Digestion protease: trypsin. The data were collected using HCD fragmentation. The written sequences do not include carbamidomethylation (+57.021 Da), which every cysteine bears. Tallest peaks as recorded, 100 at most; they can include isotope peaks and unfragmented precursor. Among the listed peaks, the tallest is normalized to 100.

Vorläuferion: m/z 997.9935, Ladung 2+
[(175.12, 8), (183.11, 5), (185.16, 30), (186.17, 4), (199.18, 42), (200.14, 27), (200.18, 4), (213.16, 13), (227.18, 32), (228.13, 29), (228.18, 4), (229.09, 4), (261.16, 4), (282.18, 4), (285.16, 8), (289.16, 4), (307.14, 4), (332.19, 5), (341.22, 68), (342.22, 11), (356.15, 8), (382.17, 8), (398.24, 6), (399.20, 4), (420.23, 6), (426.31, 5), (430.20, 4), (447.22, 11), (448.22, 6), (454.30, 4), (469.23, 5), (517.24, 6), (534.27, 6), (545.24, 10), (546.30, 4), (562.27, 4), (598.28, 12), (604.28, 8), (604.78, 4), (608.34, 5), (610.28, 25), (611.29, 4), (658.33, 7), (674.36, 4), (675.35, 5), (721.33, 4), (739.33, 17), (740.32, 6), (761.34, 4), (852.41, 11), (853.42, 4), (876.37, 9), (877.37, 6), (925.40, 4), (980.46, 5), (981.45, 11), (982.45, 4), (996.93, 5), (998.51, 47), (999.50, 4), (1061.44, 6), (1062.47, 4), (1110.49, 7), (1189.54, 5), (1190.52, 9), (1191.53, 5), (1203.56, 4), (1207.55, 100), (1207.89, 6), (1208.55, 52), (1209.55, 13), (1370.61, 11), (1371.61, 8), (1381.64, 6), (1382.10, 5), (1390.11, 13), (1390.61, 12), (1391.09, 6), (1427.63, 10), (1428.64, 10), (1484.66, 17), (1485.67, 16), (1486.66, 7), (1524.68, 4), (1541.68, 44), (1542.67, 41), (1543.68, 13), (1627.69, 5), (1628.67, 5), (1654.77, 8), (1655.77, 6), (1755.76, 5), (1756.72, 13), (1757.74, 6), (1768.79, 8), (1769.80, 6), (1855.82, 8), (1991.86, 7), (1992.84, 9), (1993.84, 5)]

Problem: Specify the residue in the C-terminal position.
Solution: Lysine, i.e. K.

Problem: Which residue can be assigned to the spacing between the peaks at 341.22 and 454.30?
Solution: The peaks are 113.08 apart, matching leucine or isoleucine (L/I) with residue mass 113.08.

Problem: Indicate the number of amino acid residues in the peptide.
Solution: Peptide length = 18 residues.

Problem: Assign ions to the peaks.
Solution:
a2: 199.18
y2-H2O: 200.14
a2 iso1: 200.18
b2: 227.18
int. IN: 228.13
b2 iso1: 228.18
int. NLG: 285.16
y3: 332.19
b3: 341.22
b3 iso1: 342.22
int. PEE: 356.15
int. INLG: 398.24
a4: 426.31
y4-NH3: 430.20
y4: 447.22
b4: 454.30
int. PEEL: 469.23
int. PEELE: 598.28
y10(2+): 604.28
b7-NH3: 608.34
y5: 610.28
y5 iso1: 611.29
y6-H2O: 721.33
y6: 739.33
int. PEELEY: 761.34
y7: 852.41
y7 iso1: 853.42
y8: 981.45
y8 iso1: 982.45
y9: 1110.49
y10-H2O: 1189.54
y10-NH3: 1190.52
y10-NH3 iso1: 1191.53
y10: 1207.55
y10 iso1: 1208.55
y10 iso2: 1209.55
y11: 1370.61
y12: 1427.63
y12 iso1: 1428.64
y13: 1484.66
y13 iso1: 1485.67
y14-NH3: 1524.68
y14: 1541.68
y14 iso1: 1542.67
y14 iso2: 1543.68
y15: 1654.77
y15 iso1: 1655.77
y16: 1768.79
y16 iso1: 1769.80

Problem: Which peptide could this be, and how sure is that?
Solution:
- IINLGGGYPEELEYDNAK, firm

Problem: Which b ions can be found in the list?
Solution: b2, b3 and b4.